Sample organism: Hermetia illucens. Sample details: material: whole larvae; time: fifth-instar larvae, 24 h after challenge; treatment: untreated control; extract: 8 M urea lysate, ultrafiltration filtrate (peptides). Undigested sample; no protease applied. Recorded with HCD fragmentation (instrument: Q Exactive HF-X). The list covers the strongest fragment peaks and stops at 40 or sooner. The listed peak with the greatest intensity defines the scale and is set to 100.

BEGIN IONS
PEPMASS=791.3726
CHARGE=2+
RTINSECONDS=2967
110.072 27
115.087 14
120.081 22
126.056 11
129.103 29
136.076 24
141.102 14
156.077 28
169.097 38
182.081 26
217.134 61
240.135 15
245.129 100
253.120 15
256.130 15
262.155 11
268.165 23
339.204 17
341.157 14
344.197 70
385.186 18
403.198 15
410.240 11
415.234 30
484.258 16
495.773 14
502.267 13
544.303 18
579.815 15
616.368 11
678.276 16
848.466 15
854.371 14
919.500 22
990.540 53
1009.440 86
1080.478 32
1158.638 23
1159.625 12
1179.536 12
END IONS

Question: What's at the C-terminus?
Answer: Histidine, written H.

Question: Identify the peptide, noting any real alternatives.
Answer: SAPFVAPYASSYNAH
Match confidence: secure
Other contenders: none

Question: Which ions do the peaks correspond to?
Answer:
y1 156.077
y3 341.157
y9 1009.440
y10 1080.478
y11 1179.536
b3 256.130
b4 403.198
b5 502.267
b4-H2O 385.186
b5-H2O 484.258
int(VAP) 268.165
int(PFV) 344.197
int(APFV) 415.234
imm(H) 110.072
imm(F) 120.081
imm(Y) 136.076

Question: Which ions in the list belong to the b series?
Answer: b3, b4 and b5.

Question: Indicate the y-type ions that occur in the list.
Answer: y1, y3, y9, y10 and y11.

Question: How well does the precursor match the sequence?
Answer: Theory gives m/z 791.3703; the error is then +3.0 ppm.